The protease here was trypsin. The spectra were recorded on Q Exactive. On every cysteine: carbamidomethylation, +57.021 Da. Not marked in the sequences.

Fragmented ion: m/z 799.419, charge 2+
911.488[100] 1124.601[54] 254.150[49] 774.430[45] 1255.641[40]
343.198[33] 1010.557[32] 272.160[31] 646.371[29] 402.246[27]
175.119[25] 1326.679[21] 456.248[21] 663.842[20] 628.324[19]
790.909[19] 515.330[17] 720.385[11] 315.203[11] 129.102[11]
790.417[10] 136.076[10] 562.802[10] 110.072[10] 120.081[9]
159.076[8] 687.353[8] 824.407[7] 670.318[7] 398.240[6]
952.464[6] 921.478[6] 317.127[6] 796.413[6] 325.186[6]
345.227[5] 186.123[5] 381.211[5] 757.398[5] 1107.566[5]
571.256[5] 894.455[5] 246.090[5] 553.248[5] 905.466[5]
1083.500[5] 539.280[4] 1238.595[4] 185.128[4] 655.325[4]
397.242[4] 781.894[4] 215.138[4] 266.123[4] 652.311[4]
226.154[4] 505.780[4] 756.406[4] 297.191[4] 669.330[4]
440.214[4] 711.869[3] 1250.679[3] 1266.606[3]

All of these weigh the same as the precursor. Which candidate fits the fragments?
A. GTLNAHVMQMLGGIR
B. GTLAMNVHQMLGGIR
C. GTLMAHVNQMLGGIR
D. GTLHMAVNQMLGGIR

B fits best.

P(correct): 99%
Explained peaks: 911.488 [y8], 1124.601 [y10], 254.150 [b3-H2O], 774.430 [y7], 1255.641 [y11], 343.198 [b4], 1010.557 [y9], 272.160 [b3], 646.371 [y6], 402.246 [y4], 175.119 [y1], 1326.679 [y12], 456.248 [y8++], 663.842 [y12++], 628.324 [y11++], 790.909 [prec-NH3++], 515.330 [y5], 720.385 [y13++], 315.203 [a4], 790.417 [prec-H2O++], 562.802 [y10++], 110.072 [imm H], 159.076 [b2], 687.353 [b7], 824.407 [b8], 670.318 [b7-NH3], 952.464 [b9], 317.127 [int AMN], 796.413 [a8], 325.186 [b4-H2O], 345.227 [y3], 757.398 [y7-NH3], 1107.566 [y10-NH3], 571.256 [b6-NH3], 894.455 [y8-NH3], 246.090 [int MN], 1083.500 [b10], 185.128 [int LA], 655.325 [y12-NH3++], 215.138 [int TL], 266.123 [int HQ], 505.780 [y9++], 711.869 [y13-NH3++]